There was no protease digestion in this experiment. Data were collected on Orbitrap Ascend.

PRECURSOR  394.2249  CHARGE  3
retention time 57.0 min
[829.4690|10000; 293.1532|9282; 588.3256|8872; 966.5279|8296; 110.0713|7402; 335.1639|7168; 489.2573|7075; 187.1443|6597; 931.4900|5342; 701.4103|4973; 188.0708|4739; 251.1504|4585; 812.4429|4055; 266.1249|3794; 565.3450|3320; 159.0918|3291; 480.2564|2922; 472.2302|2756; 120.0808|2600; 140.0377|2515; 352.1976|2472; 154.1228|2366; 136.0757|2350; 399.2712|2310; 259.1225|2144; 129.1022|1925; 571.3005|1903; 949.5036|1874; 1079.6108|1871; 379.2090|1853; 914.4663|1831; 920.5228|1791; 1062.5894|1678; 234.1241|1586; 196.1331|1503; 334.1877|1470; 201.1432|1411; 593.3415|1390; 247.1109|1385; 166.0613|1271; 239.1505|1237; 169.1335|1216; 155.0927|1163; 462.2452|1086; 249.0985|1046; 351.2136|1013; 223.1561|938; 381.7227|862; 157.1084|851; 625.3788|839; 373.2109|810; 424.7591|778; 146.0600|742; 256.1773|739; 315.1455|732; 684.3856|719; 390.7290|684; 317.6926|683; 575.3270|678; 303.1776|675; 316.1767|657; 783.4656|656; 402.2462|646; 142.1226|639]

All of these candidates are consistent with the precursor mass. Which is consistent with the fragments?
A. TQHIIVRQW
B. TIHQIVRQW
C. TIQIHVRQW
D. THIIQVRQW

The answer is TIHQIVRQW, option B. In terms of matched b and y ions, the counts are 8 for A, 10 for B, 6 for C and 7 for D.

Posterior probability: 0.99
Identified fragments: {"imm. H": 110.0713, "imm. W": 159.0918, "a2": 187.1443, "internal IH-CO": 223.1561, "internal IH": 251.1504, "internal VR": 256.1773, "internal HQ": 266.1249, "y2-H2O": 315.1455, "b3-H2O": 334.1877, "b3": 352.1976, "internal IHQ": 379.2090, "b7 2+": 424.7591, "b4-H2O": 462.2452, "y3-NH3": 472.2302, "b4": 480.2564, "y3": 489.2573, "a5": 565.3450, "y4-NH3": 571.3005, "b5-H2O": 575.3270, "y4": 588.3256, "b5": 593.3415, "y5-NH3": 684.3856, "y5": 701.4103, "y6-NH3": 812.4429, "y6": 829.4690, "y7-NH3": 949.5036, "y7": 966.5279, "y8-NH3": 1062.5894, "y8": 1079.6108}